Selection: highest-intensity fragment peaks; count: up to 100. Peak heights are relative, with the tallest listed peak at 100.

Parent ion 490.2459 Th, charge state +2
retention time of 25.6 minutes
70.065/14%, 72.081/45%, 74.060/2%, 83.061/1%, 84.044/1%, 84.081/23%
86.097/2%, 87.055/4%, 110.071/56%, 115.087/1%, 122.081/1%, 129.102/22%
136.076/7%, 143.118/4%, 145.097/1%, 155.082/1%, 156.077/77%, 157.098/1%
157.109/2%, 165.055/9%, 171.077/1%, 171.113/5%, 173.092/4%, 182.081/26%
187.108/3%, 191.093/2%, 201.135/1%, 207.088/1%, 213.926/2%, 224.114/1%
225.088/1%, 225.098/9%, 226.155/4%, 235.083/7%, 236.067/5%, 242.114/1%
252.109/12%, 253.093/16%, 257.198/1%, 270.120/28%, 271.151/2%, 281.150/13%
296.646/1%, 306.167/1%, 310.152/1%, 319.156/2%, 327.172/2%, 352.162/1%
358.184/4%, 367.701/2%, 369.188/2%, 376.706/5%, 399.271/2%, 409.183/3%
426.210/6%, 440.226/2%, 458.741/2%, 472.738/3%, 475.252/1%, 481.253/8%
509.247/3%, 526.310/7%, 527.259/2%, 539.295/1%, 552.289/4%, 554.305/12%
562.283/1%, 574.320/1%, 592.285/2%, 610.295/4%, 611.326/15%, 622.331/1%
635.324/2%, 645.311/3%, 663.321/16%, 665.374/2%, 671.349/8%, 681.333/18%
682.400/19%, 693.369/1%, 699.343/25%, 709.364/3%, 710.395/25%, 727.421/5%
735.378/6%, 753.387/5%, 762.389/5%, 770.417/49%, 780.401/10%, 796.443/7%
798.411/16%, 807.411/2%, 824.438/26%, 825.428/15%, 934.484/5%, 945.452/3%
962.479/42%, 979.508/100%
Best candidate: HSKSSTAVY (99%)
Modified residues: none
Calculated mass: 978.4771 Da
Mass error: +0.2 ppm
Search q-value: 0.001
Protein match: Bone morphogenetic protein receptor type-2 (BMPR2, Q13873)
Location: 1010-1018
Organism: Homo sapiens
Precursor neutral mass: 978.477 Da
Order taken from the database: H1-S2, K3-S4, T6-A7
Fragment assignments:
182.081 → y1
281.150 → y2
225.098 → b2
440.226 → b4
527.259 → b5
699.343 → b7
798.411 → b8
207.088 → b2-H2O
509.247 → b5-H2O
610.295 → b6-H2O
681.333 → b7-H2O
780.401 → b8-H2O
671.349 → a7
770.417 → a8
72.081 → immonium V
74.060 → immonium T
84.081 → immonium K-NH3
110.071 → immonium H
136.076 → immonium Y

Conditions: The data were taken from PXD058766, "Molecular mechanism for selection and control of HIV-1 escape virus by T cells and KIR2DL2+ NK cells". Species in the dataset: Homo sapiens and Human immunodeficiency virus 1. Recorded for this sample: strain: CD4.221-C*12:02; material: B lymphoblastoid cells; treatment: HIV-1 NL4-3 PolV472A infection; genotype: virus Pol V472A mutant; time: 3 days post infection; extract: HLA class I peptides (W6/32 immunoprecipitation); fraction: odd fraction pool. The peptides went into the measurement without being digested by a protease. Measurements were performed with Q Exactive HF as the instrument.